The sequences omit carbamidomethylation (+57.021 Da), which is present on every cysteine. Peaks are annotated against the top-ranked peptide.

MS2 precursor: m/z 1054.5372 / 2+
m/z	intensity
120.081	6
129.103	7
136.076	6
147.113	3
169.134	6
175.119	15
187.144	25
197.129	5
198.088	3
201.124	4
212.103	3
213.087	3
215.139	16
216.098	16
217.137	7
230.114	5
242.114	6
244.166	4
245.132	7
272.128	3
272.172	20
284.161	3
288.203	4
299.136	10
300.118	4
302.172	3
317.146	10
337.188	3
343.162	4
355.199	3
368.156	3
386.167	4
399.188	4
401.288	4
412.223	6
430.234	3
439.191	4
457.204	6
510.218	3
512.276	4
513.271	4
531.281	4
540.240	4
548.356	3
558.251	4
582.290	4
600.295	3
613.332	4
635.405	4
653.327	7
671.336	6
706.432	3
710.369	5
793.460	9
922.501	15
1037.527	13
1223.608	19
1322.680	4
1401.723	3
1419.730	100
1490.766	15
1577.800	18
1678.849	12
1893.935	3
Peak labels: 175.119 is y1+ | 288.203 is y2+ | 401.288 is y3+ | 548.356 is y4+ | 706.432 is y6+ | 793.460 is y7+ | 922.501 is y8+ | 1037.527 is y9+ | 1223.608 is y10+ | 1322.680 is y11+ | 1419.730 is y12+ | 710.369 is y12++ | 1490.766 is y13+ | 1577.800 is y14+ | 1678.849 is y15+ | 1893.935 is y17+ | 215.139 is b2+ | 302.172 is b3+ | 430.234 is b4+ | 531.281 is b5+ | 653.327 is y11-NH3++ | 1401.723 is y12-H2O+ | 197.129 is b2-H2O+ | 284.161 is b3-H2O+ | 412.223 is b4-H2O+ | 513.271 is b5-H2O+ | 600.295 is b6-H2O+ | 671.336 is b7-H2O+ | 187.144 is a2+ | 198.088 is int. SQ-H2O | 201.124 is int. IS | 212.103 is int. QT-H2O | 216.098 is int. SQ | 230.114 is int. QT | 299.136 is int. SQT-H2O | 317.146 is int. SQT | 355.199 is int. SAPV | 120.081 is Imm-F
Hits:
1. TISQTSAPVWDESASFLIR [firm, 99%]
Modifications: none
Elemental formula: C94H146N24O31
Precursor mass error: +0.6 ppm
Source protein: Extended synaptotagmin-1 (ESYT1, Q9BSJ8)
Protein's organism: Homo sapiens
Measured neutral mass: 2107.060 Da
Residues whose order the peaks leave open: T1-I2, A14-S15

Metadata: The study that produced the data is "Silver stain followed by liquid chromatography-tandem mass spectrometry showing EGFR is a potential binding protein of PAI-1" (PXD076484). The sample analysed here came from Homo sapiens. Sample details: strain: Panc-1; material: pancreatic ductal adenocarcinoma cells; treatment: pull-down with bait Flag-PAI-1; extract: anti-Flag immunoprecipitate. The sample was digested using trypsin. Peptides were fragmented with HCD and the spectra were recorded on Q Exactive Plus.